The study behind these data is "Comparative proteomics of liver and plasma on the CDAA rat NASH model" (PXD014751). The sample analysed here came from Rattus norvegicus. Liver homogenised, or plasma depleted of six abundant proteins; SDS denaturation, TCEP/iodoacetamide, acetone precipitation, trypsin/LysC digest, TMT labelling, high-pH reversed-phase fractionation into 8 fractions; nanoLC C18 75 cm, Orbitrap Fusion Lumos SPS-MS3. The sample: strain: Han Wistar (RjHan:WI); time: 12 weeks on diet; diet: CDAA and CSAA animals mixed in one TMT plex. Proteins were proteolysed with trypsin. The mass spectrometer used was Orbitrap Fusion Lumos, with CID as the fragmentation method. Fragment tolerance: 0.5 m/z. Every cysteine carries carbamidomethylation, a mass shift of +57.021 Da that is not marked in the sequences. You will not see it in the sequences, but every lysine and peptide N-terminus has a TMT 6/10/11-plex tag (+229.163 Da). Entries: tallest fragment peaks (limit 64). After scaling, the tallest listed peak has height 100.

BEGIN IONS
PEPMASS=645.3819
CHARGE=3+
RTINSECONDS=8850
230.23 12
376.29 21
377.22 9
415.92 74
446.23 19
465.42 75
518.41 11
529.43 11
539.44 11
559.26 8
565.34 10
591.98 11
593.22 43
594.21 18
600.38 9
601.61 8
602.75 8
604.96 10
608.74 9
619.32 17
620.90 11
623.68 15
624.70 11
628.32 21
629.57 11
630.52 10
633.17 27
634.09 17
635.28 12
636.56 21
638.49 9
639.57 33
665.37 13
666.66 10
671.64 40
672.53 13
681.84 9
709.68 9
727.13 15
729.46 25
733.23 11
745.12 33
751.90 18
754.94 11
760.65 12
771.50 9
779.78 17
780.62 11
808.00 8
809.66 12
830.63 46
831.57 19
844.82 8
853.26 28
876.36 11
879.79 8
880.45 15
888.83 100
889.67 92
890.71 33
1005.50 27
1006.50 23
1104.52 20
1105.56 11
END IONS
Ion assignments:
y1 +K 376.29
y3 +PK 830.63
y4(2+) +V 465.42
y7(2+) +PWE 671.64
y8(2+) +F 745.12
y9(2+) +E 809.66
b2 +SE 446.23
b3 +F 593.22
b5 +PW 876.36
b6 +E 1005.50
b7 +V 1104.52
a3 565.34
y6(3+) or y3(2+) 415.92
precursor-18(3+) 639.57
b3 iso1 594.21
y3 iso1 831.57
b7 iso1 1105.56
First choice: SEFPWEVPKK
Est. probability: 99%
Elemental formula: C84[13C]12H147N16[15N]3O22; Mass error: -2.2 ppm; Backbone bonds with an ion: 7 of 9; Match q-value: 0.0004; Protein's organism: Rattus norvegicus; Measured neutral mass: 1933.124 Da; Order not fixed by the main ion series: P4-W5, P8-K9